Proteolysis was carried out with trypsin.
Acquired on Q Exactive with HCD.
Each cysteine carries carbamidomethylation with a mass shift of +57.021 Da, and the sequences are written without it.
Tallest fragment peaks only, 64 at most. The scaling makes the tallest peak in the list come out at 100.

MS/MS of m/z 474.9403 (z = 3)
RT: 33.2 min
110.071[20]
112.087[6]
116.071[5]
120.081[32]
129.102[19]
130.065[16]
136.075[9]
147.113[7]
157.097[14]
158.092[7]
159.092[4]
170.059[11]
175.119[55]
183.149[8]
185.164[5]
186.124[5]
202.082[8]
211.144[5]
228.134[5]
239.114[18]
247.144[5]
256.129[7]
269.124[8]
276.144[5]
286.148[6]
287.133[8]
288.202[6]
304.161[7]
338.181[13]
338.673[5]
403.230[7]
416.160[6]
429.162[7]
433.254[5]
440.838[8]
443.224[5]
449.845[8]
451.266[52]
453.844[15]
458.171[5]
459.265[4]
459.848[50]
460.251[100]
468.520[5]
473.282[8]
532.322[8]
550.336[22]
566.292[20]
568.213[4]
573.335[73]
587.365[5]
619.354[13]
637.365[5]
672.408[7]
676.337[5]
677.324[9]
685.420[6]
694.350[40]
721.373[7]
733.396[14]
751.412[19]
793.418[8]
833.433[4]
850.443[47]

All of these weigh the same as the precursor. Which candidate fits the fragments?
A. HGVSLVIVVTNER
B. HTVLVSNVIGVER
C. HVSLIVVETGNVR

B fits best. A count of matched b and y ions gives 2 for A, 12 for B and 2 for C.

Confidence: 99%
Ions assigned: imm H 110.07, imm R-NH3 112.09, int. GV-CO 129.10, int. GV 157.10, y1-NH3 158.09, y1 175.12, int. SN 202.08, b2 239.11, y2-H2O 286.15, y2-NH3 287.13, y2 304.16, b3 338.18, y3 403.23, b4-H2O 433.25, y4-NH3 443.22, b4 451.27, y4 460.25, b9-H2O++ 473.28, b5-H2O 532.32, b5 550.34, y5 573.34, b6-H2O 619.35, b6 637.37, y6 672.41, b7-H2O 733.40, b7 751.41